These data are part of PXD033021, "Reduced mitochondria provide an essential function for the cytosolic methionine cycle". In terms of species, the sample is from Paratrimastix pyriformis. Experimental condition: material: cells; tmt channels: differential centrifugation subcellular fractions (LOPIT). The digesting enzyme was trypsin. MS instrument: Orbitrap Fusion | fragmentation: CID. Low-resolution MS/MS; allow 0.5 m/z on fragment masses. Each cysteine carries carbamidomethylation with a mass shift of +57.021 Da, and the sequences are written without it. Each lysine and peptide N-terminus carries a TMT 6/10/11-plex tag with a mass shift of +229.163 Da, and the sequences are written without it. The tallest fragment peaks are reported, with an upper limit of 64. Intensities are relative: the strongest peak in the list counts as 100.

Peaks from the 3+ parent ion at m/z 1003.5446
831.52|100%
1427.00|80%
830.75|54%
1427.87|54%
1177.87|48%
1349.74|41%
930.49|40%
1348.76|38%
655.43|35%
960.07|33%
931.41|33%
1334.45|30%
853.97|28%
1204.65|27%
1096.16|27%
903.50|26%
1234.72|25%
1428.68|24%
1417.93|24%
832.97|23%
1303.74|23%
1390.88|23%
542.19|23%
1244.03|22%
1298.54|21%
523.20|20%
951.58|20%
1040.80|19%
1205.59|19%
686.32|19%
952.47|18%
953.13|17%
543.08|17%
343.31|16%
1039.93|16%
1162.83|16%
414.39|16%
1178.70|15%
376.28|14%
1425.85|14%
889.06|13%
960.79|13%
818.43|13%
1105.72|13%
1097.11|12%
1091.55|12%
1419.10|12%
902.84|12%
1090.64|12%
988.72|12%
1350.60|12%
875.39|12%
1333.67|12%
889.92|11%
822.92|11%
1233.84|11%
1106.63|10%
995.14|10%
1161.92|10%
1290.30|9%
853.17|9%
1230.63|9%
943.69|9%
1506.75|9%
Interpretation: LAQIYGTEQDKVNCPFYFK
How sure: confident, 99%
Elemental formula: C131[13C]12H217N28[15N]3O37S
Monoisotopic mass: 3007.6086 Da
Bond coverage: 13 of 18
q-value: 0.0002
Source protein: Splicing factor U2af 38 kDa subunit (PAPYR_5106, A0ABQ8UJR6)
Order not shown by the fragments: Q3-I4, T7-E8, Q9-D10, P15-F16, Y17-F18
Explained peaks: y1 at 376.28, y3 at 686.32, y5 at 930.49, y6 at 1090.64, y7 at 1204.65, y8 at 1303.74, y9^2 at 830.75, y14^2 at 1096.16, y15^2 at 1177.87, y18^2 at 1333.67, b1 at 343.31, b2 at 414.39, b4 at 655.43, b5 at 818.43, b6 at 875.39, b8 at 1105.72, b10 at 1348.76, b11^2 at 853.97, b12^2 at 903.50, b13^2 at 960.07, b14^2 at 1039.93, y11-H2O^2 at 943.69, b8 M+1 at 1106.63, y7 M+1 at 1205.59